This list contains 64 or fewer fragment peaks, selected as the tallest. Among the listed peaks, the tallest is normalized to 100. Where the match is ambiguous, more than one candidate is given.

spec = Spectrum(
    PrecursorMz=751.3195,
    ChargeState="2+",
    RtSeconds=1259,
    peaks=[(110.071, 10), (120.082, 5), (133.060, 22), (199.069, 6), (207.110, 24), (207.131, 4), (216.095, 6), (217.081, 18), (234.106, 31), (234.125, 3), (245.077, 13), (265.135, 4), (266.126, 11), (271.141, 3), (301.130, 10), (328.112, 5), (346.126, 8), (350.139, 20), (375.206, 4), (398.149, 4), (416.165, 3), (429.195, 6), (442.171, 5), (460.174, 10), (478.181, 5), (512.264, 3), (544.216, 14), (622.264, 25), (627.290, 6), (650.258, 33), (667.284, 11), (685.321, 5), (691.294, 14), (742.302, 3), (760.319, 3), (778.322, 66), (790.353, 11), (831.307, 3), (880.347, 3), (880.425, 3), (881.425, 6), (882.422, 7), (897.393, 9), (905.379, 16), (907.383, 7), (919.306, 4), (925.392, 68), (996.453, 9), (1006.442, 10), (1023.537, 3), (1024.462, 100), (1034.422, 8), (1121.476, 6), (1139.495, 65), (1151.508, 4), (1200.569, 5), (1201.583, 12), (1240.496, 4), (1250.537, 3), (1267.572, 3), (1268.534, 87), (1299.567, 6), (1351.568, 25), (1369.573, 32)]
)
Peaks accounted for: {"133.060": "y1 +N", "234.106": "y2 +T", "478.181": "y4 +DE", "350.139": "b3 +SFD", "650.258": "b5 +YH", "778.322": "b6 +Q", "925.392": "b7 +F", "1024.462": "b8 +V", "1139.495": "b9 +D", "1268.534": "b10 +E", "1369.573": "b11 +T", "216.095": "y2-H2O", "217.081": "y2-NH3", "346.126": "y3-NH3", "460.174": "y4-H2O", "760.319": "b6-H2O", "907.383": "b7-H2O", "1006.442": "b8-H2O", "1121.476": "b9-H2O", "1250.537": "b10-H2O", "1351.568": "b11-H2O", "207.110": "a2", "622.264": "a5", "897.393": "a7", "742.302": "precursor-H2O++", "245.077": "internal-DE", "266.126": "internal-HQ", "301.130": "internal-YH", "375.206": "internal-QFV", "429.195": "internal-YHQ", "512.264": "internal-HQFV", "544.216": "internal-DYHQ", "110.071": "imm H", "120.082": "imm F"}
Call: SFDYHQFVDETN
How sure: 99%
Mods: none
Chemical formula: C67H88N16O24
Theoretical neutral mass: 1500.6157 Da
Precursor mass error: +5.8 ppm
Share of listed intensity explained: 81%
Cleavages seen: 8 of 11
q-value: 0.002
Observed mass: 1500.624 Da

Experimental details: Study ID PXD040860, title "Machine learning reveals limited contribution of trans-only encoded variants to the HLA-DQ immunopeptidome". Organism: Homo sapiens. Conditions of this sample: run type: fraction series; strain: IHW09004; material: HLA-homozygous B lymphoblastoid cells; medium: RPMI with 15% fetal bovine serum and sodium pyruvate; extract: HLA-DQ-bound peptides (SPVL3 antibody affinity eluate); fraction: RP-HPLC fraction 21. The peptides went into the measurement without being digested by a protease. Instrument: TripleTOF 5600.